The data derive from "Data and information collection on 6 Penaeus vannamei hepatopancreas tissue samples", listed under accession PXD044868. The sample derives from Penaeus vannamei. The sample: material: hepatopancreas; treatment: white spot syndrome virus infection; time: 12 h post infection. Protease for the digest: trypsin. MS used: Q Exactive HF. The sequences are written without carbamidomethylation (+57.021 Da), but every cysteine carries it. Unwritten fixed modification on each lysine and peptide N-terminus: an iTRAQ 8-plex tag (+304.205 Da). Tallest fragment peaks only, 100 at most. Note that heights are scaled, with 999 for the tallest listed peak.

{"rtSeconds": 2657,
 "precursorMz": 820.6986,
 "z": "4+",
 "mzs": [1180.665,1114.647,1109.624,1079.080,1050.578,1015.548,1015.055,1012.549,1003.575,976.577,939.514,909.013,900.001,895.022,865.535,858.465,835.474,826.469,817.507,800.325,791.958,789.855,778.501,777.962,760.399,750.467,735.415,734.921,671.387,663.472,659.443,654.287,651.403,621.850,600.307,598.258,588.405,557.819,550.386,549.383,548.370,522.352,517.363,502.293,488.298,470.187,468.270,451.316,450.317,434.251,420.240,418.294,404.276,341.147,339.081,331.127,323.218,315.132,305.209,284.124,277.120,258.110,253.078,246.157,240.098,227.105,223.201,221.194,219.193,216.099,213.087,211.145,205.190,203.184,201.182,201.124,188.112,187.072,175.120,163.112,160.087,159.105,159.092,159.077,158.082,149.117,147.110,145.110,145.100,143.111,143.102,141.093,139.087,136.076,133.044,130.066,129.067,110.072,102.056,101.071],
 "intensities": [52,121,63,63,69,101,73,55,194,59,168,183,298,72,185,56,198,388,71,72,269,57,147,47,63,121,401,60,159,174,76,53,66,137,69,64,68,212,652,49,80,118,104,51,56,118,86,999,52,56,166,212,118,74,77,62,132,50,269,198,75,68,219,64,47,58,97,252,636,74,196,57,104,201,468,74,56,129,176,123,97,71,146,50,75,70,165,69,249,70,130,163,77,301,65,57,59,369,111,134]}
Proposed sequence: DKFN(deam)QVQISFPDAGEQSDIVK isolated at M+1 (good, 90%)
Matched intensity: 41%; Bonds covered: 16 of 20; Observed mass: 3278.765 Da (M+1 peak)
Fragment matches: 451.316 y1 | 550.386 y2 | 663.472 y3 | 778.501 y4 | 865.535 y5 | 420.240 b1 | 1114.647 b4 | 557.819 b4 2+ | 621.850 b5 2+ | 671.387 b6 2+ | 735.415 b7 2+ | 791.958 b8 2+ | 835.474 b9 2+ | 909.013 b10 2+ | 1015.055 b12 2+ | 1050.578 b13 2+ | 1079.080 b14 2+ | 976.577 y6-NH3 | 488.298 y6-H2O 2+ | 826.469 b9-H2O 2+ | 900.001 b10-H2O 2+ | 240.098 int. AGE-H2O | 258.110 int. AGE | 284.124 int. PDA | 315.132 int. GEQ | 331.127 int. QSD | 341.147 int. PDAG | 470.187 int. PDAGE | 101.071 imm. Q | 102.056 imm. E